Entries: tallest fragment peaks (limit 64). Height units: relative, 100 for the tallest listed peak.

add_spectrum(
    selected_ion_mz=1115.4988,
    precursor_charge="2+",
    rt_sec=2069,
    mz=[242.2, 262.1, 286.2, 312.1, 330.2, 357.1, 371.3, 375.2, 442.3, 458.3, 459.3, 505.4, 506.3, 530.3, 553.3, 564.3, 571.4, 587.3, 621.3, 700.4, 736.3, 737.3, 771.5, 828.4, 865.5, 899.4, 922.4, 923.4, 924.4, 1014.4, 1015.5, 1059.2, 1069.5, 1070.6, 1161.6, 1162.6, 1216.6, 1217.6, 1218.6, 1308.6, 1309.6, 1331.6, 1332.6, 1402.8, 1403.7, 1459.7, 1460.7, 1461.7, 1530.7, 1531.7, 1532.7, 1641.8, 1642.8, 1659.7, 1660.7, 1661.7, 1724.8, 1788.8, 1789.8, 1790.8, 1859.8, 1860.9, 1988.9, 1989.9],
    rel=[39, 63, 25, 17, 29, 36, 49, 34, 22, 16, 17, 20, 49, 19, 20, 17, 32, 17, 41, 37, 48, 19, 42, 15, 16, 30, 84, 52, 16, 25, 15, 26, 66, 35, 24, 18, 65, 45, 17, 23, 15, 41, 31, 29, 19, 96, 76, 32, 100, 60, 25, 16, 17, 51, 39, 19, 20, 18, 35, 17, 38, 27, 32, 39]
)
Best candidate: LKEAEEAGADFFGEDDMIDK - secure
Elemental formula: C96H144N22O37S
Calculated monoisotopic mass: 2228.9783 Da
Precursor error: +2.1 ppm
Backbone bonds with an ion: 18 of 19
Order not fixed by the main ion series: D19-K20
Ion assignments:
242.2,b2
262.1,y2
371.3,b3
375.2,y3
442.3,b4
506.3,y4
553.3,b5-H2O
571.4,b5
621.3,y5
700.4,b6
736.3,y6
737.3,y6 13C
771.5,b7
828.4,b8
865.5,y7
899.4,b9
922.4,y8
923.4,y8 13C
1014.4,b10
1015.5,b10 13C
1059.2,y19²⁺
1069.5,y9
1070.6,y9 13C
1161.6,b11
1162.6,b11 13C
1216.6,y10
1217.6,y10 13C
1308.6,b12
1309.6,b12 13C
1331.6,y11
1332.6,y11 13C
1402.8,y12
1403.7,y12 13C
1459.7,y13
1460.7,y13 13C
1530.7,y14
1531.7,y14 13C
1641.8,y15-H2O
1642.8,y15-H2O 13C
1659.7,y15
1660.7,y15 13C
1724.8,b16
1788.8,y16
1859.8,y17
1860.9,y17 13C
1988.9,y18
1989.9,y18 13C

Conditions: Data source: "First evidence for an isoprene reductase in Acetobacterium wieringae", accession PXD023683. The sample: organism: enrichment culture (Acetobacterium wieringae and Comamonas sp.); material: cells; medium: H2/bicarbonate minimal medium; treatment: isoprene; time: 10 days. Digestion of the proteins employed trypsin. These are HCD spectra acquired on Orbitrap Fusion Lumos. MS2 resolution: low (0.5 m/z tolerance).